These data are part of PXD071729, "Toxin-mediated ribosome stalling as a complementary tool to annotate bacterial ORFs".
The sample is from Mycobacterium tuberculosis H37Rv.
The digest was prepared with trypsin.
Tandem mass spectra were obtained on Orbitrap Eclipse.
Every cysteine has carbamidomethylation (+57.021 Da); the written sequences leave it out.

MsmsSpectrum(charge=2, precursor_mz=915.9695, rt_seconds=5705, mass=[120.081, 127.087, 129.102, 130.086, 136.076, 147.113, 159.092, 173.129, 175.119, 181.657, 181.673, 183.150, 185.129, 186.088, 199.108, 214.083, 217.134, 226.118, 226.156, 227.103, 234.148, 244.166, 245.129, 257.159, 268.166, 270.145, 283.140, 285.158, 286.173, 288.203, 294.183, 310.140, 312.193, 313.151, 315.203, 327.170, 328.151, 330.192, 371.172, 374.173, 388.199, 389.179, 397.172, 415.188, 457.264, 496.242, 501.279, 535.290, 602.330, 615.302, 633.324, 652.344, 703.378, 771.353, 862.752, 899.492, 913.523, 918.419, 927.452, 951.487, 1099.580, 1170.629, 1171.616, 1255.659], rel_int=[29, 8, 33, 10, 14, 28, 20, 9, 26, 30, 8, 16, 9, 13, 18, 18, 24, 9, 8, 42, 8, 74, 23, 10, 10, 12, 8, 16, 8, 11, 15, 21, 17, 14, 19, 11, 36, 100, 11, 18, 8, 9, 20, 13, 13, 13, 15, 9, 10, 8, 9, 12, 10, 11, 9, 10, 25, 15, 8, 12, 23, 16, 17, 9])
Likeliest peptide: FPETSVAGEPITTWAPK [firm, 99%]
Elemental formula: C85H127N19O26
Theoretical neutral mass: 1829.9200 Da
Bond coverage: 11 of 16
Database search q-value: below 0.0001
Source protein: Uncharacterized protein Rv1708 (Rv1708, P9WLT1)
Residues: 282-298
Protein's organism: Mycobacterium tuberculosis
Observed mass: 1829.924 Da
Residues the ladder does not order: F1-P2, T4-V6, G8-E9, P10-I11
Labelled peaks: 120.081 -> imm F, 129.102 -> y(1)-H2O, 130.086 -> y(1)-NH3, 147.113 -> y(1), 159.092 -> imm W, 217.134 -> a(2), 226.156 -> y(2)-H2O, 244.166 -> y(2), 245.129 -> b(2), 294.183 -> internal PIT-H2O, 310.140 -> internal PET-H2O, 312.193 -> internal PIT, 315.203 -> y(3), 328.151 -> internal PET, 374.173 -> b(3), 457.264 -> y(8)^2+, 501.279 -> y(4), 602.330 -> y(5), 703.378 -> y(6), 913.523 -> y(8), 918.419 -> b(9), 1099.580 -> y(10), 1170.629 -> y(11)